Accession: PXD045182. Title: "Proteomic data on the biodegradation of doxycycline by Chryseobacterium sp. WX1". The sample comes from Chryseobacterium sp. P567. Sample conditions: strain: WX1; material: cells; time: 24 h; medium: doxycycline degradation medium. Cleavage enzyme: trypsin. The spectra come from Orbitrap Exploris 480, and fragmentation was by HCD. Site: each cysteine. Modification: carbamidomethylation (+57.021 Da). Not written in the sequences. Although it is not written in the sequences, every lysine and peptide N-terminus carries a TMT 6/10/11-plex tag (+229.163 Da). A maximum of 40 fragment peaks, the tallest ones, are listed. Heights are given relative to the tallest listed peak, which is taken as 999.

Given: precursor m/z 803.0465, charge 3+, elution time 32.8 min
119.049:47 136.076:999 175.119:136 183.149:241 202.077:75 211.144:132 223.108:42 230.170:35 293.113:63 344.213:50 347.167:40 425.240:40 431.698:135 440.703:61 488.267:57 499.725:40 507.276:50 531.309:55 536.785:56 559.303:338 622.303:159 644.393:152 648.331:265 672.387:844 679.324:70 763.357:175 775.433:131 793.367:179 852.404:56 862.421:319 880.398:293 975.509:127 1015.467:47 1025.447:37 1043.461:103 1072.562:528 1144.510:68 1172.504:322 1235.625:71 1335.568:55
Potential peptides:
1. NYDGNSYEYPIVDSTIGDR | very high
Calculated monoisotopic mass: 2406.1178 Da
Error: -0.1 ppm
Intensity explained: 70%
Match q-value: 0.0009
Measured neutral mass: 2406.118 Da
Marked peaks: 136.076 = imm(Y); 1072.562 = y10; 1172.504 = b8; 862.421 = y8; 880.398 = b6; 648.331 = y6; 183.149 = int PI-CO; 793.367 = b5; 763.357 = y7; 622.303 = b3; 175.119 = y1; 211.144 = int PI; 975.509 = y9; 1043.461 = b7; 1235.625 = y11; 679.324 = b4; 1144.510 = a8; 293.113 = int YE; 852.404 = a6; 536.785 = y10^2; 1335.568 = b9; 344.213 = b1; 507.276 = b2; 1015.467 = a7; 425.240 = int PIVD; 347.167 = y3; 1025.447 = b7-H2O; 230.170 = whole tag